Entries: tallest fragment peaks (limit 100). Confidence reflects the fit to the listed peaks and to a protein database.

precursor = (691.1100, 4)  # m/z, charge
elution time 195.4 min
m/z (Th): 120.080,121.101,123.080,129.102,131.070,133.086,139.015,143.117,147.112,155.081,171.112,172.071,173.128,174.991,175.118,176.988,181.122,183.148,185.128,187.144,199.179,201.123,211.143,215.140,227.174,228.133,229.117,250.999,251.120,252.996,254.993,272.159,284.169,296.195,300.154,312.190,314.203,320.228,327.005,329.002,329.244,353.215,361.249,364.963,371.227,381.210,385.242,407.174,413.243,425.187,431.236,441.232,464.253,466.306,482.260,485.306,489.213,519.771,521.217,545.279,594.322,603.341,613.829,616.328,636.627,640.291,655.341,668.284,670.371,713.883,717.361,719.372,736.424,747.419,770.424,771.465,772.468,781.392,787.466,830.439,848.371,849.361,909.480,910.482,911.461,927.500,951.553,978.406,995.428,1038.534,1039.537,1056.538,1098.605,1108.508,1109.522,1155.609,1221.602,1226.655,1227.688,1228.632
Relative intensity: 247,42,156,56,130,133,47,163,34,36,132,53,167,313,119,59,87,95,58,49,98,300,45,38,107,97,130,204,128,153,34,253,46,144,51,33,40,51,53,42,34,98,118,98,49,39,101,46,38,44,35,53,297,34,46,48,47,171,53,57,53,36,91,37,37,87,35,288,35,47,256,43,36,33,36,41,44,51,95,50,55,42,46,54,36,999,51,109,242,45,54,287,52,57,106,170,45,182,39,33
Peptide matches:
#1 MFQNFPTELLLSLAVEPLTANFHK as its M+1 isotope 90%
Modified residues: none; Elemental formula: C129H198N30O35S; Bond coverage: 19 of 23; Residues whose order the peaks leave open: M1-Q3, P6-E8
Explained peaks: 927.500 y8, 201.123 internal LS, 464.253 y8(2+), 668.284 b5, 1056.538 y9, 717.361 y6, 272.159 internal SLA, 120.080 imm. F, 995.428 b8, 1226.655 y11, 519.771 y9-18(2+), 1155.609 y10, 173.128 internal LS-28, 143.117 internal AV-28, 296.195 internal LLS-18, 171.112 internal AV, 229.117 internal VE, 251.120 a2, 978.406 b8-17, 227.174 internal LL, 385.242 internal LSLA, 199.179 internal LL-28, 183.148 internal PL-28, 613.829 y11(2+), 640.291 a5, 185.128 internal LA, 545.279 y4, 1108.508 b9, 129.102 y1-18, 848.371 b7-18, 910.482 y8-17, 1039.537 y9-18 M+1, 521.217 b4, 441.232 internal PTEL, 300.154 y5-17(2+), 830.439 y7, 371.227 internal SLAV, 187.144 internal LT-28, 713.883 y13(2+), 909.480 y8-18, 284.169 y2, 407.174 b3, 211.143 internal PL, 1038.534 y9-18, 1221.602 b10, 849.361 b7-17, 314.203 internal LLS, 215.140 internal LT, 616.328 y5, 770.424 y14(2+), 431.236 y3, 670.371 y12(2+), 147.112 y1, 312.190 internal PLT, 747.419 y20(3+)

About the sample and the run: Sample origin: Homo sapiens. Sample details: run type: fraction series; strain: HEK293; material: cells; dose: 1 mg peptide; fraction: 03. Digested with trypsin. Spectra were acquired by HCD fragmentation.